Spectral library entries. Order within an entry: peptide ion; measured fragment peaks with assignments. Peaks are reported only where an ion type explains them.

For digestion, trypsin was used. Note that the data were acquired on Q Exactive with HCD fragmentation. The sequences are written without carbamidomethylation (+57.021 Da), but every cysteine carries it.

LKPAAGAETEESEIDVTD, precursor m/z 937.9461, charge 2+
235.093 : 1000 y_2
771.370 : 897 b_15++
242.186 : 500 b_2
1313.627 : 496 b_13
1541.738 : 413 b_15
657.317 : 368 b_13++
201.123 : 266 internal VT
1097.553 : 243 b_11
217.082 : 215 y_2-H2O
968.503 : 200 b_10
1426.698 : 190 b_14
316.151 : 146 y_3-H2O
229.119 : 145 internal ID
497.236 : 131 internal PAAGAE
738.413 : 126 b_8
445.193 : 87 internal SEID
648.312 : 81 b_13-H2O++
102.055 : 80 immonium E
215.103 : 76 internal DV
187.107 : 70 internal DV-CO
334.163 : 70 y_3
1640.795 : 69 b_16
762.367 : 68 b_15-H2O++
1184.574 : 62 b_12
1295.605 : 61 b_13-H2O
1633.699 : 55 y_16
240.135 : 55 internal PAA
431.180 : 52 y_4-H2O
609.374 : 52 b_7
929.448 : 51 parent-NH3++
169.097 : 49 internal PA
839.466 : 45 b_9
360.143 : 44 internal ETE
368.191 : 43 internal PAAGA
How sure: near certain